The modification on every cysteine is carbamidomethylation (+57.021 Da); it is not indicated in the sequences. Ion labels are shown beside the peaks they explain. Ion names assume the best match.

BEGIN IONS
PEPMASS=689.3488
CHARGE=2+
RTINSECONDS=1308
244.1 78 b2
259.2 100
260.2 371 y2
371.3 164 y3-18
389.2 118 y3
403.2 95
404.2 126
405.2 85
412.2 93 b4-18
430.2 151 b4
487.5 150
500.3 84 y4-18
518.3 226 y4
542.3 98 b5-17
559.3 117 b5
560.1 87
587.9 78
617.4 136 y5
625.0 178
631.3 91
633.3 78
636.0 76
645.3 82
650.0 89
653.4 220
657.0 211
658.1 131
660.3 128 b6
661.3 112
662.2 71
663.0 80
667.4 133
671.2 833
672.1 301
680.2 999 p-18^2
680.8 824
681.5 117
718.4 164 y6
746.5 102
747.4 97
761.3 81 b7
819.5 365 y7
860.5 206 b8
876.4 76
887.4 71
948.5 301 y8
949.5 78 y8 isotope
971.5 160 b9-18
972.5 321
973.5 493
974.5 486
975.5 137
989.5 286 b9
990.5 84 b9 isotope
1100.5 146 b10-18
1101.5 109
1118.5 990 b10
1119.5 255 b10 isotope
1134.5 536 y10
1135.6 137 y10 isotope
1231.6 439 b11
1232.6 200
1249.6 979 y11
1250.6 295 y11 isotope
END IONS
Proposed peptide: KDGEETTVEEIK
Confidence in the match: 99%
Modified residues: none
Explained intensity: 56%
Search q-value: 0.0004

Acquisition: Recorded for this sample: run type: standard; material: synthetic tryptic peptide pool. The mass spectrometer used was Orbitrap Fusion ETD, with CID as the fragmentation method. Fragment tolerance: 0.5 m/z. The peptides are synthetic standards.